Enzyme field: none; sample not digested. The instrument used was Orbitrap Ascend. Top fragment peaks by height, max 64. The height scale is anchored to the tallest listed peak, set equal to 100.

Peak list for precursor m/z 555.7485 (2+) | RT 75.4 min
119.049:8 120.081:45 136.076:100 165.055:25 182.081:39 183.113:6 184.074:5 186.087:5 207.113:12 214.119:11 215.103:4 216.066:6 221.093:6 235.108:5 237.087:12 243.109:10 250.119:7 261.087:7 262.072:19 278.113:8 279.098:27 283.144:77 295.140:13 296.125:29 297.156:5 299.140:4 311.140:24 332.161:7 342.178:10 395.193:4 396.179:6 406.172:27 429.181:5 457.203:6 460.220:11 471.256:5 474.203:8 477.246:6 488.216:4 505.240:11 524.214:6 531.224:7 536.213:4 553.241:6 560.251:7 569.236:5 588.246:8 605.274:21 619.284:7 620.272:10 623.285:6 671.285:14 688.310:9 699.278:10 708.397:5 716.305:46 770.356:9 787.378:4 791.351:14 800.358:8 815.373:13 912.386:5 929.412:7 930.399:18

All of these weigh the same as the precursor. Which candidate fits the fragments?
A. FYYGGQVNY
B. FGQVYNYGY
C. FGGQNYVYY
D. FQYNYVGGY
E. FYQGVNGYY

A, which is FYYGGQVNY. Per candidate, the matched b and y ions number 11 for A, 2 for B, 2 for C, 7 for D and 4 for E.

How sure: 99%
Explained peaks:
120.081 immonium F
136.076 immonium Y
182.081 y1
186.087 internal-GQ
214.119 internal-VN
221.093 internal-YG
243.109 internal-GGQ
278.113 y2-H2O
279.098 y2-NH3
283.144 a2
296.125 y2
311.140 b2
342.178 internal-QVN
395.193 y3
406.172 internal-YGGQ
474.203 b3
505.240 y4-H2O
531.224 b4
560.251 a5
588.246 b5
620.272 y6-NH3
688.310 a6
699.278 b6-NH3
716.305 b6
787.378 a7
800.358 y7
815.373 b7
912.386 b8-NH3
929.412 b8